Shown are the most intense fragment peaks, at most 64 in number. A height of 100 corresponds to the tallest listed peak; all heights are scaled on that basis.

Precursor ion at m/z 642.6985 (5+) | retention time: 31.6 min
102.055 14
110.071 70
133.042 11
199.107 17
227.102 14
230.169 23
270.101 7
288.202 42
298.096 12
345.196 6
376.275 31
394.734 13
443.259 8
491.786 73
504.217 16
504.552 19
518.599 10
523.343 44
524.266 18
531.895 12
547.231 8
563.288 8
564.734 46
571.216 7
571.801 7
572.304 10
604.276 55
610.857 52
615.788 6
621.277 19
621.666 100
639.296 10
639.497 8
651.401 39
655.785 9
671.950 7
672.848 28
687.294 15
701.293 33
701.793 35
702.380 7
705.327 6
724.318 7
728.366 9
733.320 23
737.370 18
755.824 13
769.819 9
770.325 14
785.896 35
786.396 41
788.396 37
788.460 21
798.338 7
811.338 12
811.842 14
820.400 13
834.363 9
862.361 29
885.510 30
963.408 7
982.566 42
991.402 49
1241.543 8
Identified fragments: [(102.055, "imm E"), (110.071, "imm H"), (133.042, "imm C(cam)"), (199.107, "int TP"), (227.102, "int PE"), (230.169, "intact tag"), (270.101, "int C[Carbamidomethyl]H-CO"), (298.096, "int C[Carbamidomethyl]H"), (345.196, "b1"), (376.275, "y1"), (394.734, "y4^2"), (443.259, "y5^2"), (491.786, "y6^2"), (523.343, "y2"), (524.266, "y11^3"), (547.231, "b12^3"), (563.288, "y7-NH3^2"), (564.734, "b8^2"), (571.801, "y7^2"), (604.276, "b4"), (621.277, "b9^2"), (639.296, "prec-NH3^5"), (639.497, "prec-NH3^5 13C"), (651.401, "y3"), (672.848, "y9^2"), (701.293, "b10^2"), (701.793, "b10^2 13C"), (705.327, "a5"), (728.366, "y10-H2O^2"), (733.320, "b5"), (737.370, "y10^2"), (769.819, "b11^2"), (770.325, "b11^2 13C"), (785.896, "y11^2"), (786.396, "y11^2 13C"), (788.460, "y4"), (811.338, "b12-H2O^2"), (811.842, "b12-H2O^2 13C"), (834.363, "a6"), (862.361, "b6"), (885.510, "y5"), (963.408, "a7"), (982.566, "y6"), (991.402, "b7"), (1241.543, "b9")]
Rank 1: [TMT6plex]-DGSDEEEHLC[Carbamidomethyl]HTPETTC[Carbamidomethyl]PPHQFK[TMT6plex]
Probability correct: 99%
Lower-ranked matches: n/a
Modifications: a TMT 6/10/11-plex tag on the N-terminus, carbamidomethylation on C10, carbamidomethylation on C17 and a TMT 6/10/11-plex tag on K23 | Elemental formula: C130[13C]8H207N35[15N]2O47S2 | Matched intensity: 73% | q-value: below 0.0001 | Species: Felis catus | Neutral mass: 3208.456 Da | Residues whose order the peaks leave open: G2-D4

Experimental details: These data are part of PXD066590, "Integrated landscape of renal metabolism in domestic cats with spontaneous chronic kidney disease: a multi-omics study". Organism of origin: Felis catus. The sample: material: kidney cortex. The peptides come from proteins digested with trypsin. MS instrument: Orbitrap Fusion Lumos.